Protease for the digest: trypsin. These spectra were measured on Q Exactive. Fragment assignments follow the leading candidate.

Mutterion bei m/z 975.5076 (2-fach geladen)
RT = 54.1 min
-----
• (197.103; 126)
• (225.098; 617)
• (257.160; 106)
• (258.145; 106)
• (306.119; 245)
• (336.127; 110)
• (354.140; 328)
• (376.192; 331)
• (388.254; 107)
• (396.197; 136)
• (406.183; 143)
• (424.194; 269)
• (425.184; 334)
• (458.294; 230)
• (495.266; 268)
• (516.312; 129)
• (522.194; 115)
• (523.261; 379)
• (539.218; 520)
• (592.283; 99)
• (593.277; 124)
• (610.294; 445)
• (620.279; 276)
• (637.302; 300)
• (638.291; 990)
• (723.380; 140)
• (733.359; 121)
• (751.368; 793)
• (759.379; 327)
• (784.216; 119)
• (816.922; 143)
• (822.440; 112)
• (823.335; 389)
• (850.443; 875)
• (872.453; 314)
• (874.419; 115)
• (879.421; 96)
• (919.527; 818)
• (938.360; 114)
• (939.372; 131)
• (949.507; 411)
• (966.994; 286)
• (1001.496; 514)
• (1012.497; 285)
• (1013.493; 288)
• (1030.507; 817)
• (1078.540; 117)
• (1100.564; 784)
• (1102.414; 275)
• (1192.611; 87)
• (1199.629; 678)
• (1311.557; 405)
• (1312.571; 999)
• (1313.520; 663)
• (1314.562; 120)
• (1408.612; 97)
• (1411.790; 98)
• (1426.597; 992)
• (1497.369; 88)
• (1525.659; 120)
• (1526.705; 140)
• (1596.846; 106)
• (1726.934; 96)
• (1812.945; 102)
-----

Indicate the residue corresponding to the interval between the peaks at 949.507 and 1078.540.
Gap 129.033: glutamate (E), residue mass 129.043.

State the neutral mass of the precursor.
The m/z less the proton mass (1.00728), all multiplied by 2, is 1949.001 Da.

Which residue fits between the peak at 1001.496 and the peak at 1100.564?
They sit 99.068 apart, and that matches valine (V) (residue mass 99.068).

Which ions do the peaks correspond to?
388.254 is y3; 516.312 is y4; 872.453 is y7; 1001.496 is y8; 1100.564 is y9; 1199.629 is y10; 1411.790 is y12; 1596.846 is y14; 1812.945 is y16; 225.098 is b2; 354.140 is b3; 425.184 is b4; 539.218 is b5; 638.291 is b6; 751.368 is b7; 850.443 is b8; 949.507 is b9; 1078.540 is b10; 1192.611 is b11; 257.160 is y2-18; 258.145 is y2-17; 336.127 is b3-18; 522.194 is b5-17; 620.279 is b6-18; 733.359 is b7-18; 197.103 is a2; 610.294 is a6; 723.380 is a7; 822.440 is a8; 966.994 is precursor-17^2

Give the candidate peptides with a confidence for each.
HSEANVLVVENNQQLQK (confident)

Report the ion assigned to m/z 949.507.
Ion b9 is the peak at m/z 949.507: the first 9 residues (HSEANVLVV), charge 1+.

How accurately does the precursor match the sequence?
Expected m/z 975.5056; deviation +2.0 ppm.

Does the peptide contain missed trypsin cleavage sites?
No.